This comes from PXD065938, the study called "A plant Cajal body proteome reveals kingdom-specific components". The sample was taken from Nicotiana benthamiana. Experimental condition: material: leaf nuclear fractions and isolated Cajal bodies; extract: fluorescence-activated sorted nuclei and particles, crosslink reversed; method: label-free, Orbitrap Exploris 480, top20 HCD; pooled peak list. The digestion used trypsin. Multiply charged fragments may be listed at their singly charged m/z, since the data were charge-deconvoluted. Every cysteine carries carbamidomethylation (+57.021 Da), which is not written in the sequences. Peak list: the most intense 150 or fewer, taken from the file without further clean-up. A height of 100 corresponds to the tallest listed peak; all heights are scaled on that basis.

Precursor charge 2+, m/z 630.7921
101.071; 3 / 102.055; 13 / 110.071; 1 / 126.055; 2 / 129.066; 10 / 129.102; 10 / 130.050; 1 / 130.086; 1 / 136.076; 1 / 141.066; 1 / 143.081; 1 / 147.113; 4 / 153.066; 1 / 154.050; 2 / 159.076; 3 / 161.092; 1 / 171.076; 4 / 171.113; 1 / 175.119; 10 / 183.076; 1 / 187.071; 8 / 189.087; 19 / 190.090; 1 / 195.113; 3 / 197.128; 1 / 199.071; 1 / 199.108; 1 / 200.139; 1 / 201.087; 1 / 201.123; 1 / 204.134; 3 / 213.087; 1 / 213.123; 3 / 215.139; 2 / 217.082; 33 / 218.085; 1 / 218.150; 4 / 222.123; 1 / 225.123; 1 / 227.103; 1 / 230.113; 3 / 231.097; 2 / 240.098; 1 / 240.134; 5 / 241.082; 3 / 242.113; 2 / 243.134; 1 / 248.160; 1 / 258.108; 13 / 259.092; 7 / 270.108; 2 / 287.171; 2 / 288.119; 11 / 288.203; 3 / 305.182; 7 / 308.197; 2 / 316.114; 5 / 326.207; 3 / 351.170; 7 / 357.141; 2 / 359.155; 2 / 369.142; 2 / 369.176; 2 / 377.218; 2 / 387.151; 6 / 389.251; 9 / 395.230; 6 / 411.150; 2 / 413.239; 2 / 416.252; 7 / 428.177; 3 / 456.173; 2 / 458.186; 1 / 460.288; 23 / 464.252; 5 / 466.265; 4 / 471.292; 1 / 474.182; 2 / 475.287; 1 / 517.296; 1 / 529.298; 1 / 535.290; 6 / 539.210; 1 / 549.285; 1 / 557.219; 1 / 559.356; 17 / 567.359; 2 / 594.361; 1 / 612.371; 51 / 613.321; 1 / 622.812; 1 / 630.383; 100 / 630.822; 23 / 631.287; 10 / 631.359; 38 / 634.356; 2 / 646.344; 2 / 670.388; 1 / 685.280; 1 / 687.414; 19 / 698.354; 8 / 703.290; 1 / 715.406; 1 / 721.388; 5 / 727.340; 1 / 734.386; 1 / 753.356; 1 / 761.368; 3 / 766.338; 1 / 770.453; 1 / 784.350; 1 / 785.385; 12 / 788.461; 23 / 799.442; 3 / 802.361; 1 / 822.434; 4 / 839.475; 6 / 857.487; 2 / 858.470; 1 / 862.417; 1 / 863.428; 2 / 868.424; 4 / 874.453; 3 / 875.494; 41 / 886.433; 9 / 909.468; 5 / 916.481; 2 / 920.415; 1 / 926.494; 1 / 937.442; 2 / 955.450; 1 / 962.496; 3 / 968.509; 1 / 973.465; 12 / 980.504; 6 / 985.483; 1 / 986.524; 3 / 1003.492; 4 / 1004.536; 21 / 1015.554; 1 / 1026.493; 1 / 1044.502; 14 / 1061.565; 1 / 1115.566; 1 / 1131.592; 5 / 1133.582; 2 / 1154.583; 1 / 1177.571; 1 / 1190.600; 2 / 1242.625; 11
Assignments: y1 = 147.113; y2 = 204.134; y3 = 351.170; y4 = 464.252; y5 = 535.290; y6 = 698.354; y7 = 785.385; y8 = 886.433; y9 = 973.465; y10 = 1044.502; b2 = 217.082; b3 = 288.119; y1-H2O = 129.102; y1-NH3 = 130.086; y3-CH4SO = 287.171; y5-CH4SO = 471.292; y6-CH4SO = 634.356; y7-CH4SO = 721.388; y8-CH4SO = 822.434; y8-H2O = 868.424; y9-CH4SO = 909.468; y9-H2O = 955.450; y10-CH4SO = 980.504; y10-H2O = 1026.493; b2-H2O = 199.071; b3-H2O = 270.108; b4-H2O = 357.141; b5-H2O = 458.186; a2 = 189.087; Imm-E = 102.055; Imm-Y = 136.076; a2 iso1 = 190.090; b2 iso1 = 218.085
Likeliest peptide: SEASTSYALM[Oxidation]GK, probability 0.99
Calculated monoisotopic mass: 1259.5704 Da
Share of listed intensity explained: 25%
Stretches of unproven order: S1-E2